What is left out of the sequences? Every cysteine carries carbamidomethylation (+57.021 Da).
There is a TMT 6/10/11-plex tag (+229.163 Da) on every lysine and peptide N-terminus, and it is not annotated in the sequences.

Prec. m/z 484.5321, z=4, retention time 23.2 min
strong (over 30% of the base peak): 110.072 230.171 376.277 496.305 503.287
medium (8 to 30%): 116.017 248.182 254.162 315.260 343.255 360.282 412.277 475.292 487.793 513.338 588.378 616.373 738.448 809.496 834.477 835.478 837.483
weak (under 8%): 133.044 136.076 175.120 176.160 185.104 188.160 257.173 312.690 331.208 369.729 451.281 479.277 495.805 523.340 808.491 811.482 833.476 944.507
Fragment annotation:
- y1+, 376.277
- y2+, 513.338
- y2++, 257.173
- y4+, 738.448
- y4++, 369.729
- y6++, 496.305
- y6+++, 331.208
- b1+, 343.255
- b2+, 503.287
- b3+, 616.373
- b6+, 944.507
- y3-NH3++, 312.690
- y6-NH3++, 487.793
- b5-H2O+, 811.482
- a1+, 315.260
- a2+, 475.292
- a3+, 588.378
- int(PR), 254.162
- int(PRPQ), 479.277
- H immonium, 110.072
- C(cam) immonium, 133.044
- cleaved tag, 230.171
Likeliest peptide: ICLVNDPRPQHK
Estimated confidence: secure, 99%
Mods: only the fixed ones
Formula: C79[13C]8H145N23[15N]2O22S
Calculated mass: 1934.0926 Da
Precursor error: +3.5 ppm
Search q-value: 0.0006
Protein match: Bleomycin hydrolase (BLMH, Q13867)
Location: 268-279
Organism: Homo sapiens
Order not shown by the fragments: V4-D6, P7-R8, P9-Q10

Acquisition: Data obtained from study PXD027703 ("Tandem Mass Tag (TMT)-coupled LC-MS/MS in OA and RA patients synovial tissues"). Sample organism: Homo sapiens. Conditions of this sample: run type: fraction series; material: synovial tissue; mixed groups: rheumatoid arthritis pools and osteoarthritis pools; extract: high pH reversed-phase peptide fraction. Protease used: trypsin. Instrument = Q Exactive; fragmentation = HCD.